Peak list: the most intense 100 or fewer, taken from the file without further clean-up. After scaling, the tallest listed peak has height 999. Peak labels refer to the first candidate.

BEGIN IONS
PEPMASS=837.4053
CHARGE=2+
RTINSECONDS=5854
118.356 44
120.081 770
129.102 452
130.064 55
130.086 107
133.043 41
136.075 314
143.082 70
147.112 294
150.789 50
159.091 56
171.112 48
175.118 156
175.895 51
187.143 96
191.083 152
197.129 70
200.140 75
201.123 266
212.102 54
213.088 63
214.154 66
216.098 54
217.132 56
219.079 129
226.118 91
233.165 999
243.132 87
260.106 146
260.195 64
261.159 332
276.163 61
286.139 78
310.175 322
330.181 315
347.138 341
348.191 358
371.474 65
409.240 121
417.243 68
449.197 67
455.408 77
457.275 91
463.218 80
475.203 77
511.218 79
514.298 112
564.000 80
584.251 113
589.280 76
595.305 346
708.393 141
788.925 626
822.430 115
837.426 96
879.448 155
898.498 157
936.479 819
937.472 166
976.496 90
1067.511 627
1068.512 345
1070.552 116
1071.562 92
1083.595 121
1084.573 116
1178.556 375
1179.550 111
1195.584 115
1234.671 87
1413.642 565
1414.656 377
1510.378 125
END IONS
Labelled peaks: [(147.112, "y1 +K"), (310.175, "y2 +Y"), (409.240, "y3 +V"), (595.305, "y5 +GE"), (708.393, "y6 +L"), (822.430, "y7 +N"), (879.448, "y8 +G"), (936.479, "y9 +G"), (1067.511, "y10 +M"), (1195.584, "y11 +Q"), (1413.642, "y13 +SM"), (261.159, "b2 +FI"), (348.191, "b3 +S"), (129.102, "y1-H2O"), (130.086, "y1-NH3"), (1178.556, "y11-NH3"), (330.181, "b3-H2O"), (589.280, "b5-H2O"), (233.165, "a2"), (171.112, "int(LG)"), (191.083, "int(SM-CO)"), (201.123, "int(IS)"), (219.079, "int(SM)"), (260.106, "int(MQ)"), (286.139, "int(GEV)"), (347.138, "int(SMQ)"), (120.081, "immonium F"), (136.075, "immonium Y"), (1068.512, "y10 iso1"), (1179.550, "y11-NH3 iso1"), (1414.656, "y13 iso1")]
Peptide candidates:
1) FISMQMGGNLGEVYK, high
Mods: none
Molecular formula: C74H116N18O22S2
Theoretical neutral mass: 1672.7953 Da
Share of listed intensity explained: 71%
Bonds covered: 12 of 14
Neutral mass: 1672.796 Da
Order not shown by the fragments: F1-I2, G11-E12

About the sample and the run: Species of origin: Mytilus edulis. Cleavage enzyme: trypsin. Mass spectrometer: Q Exactive.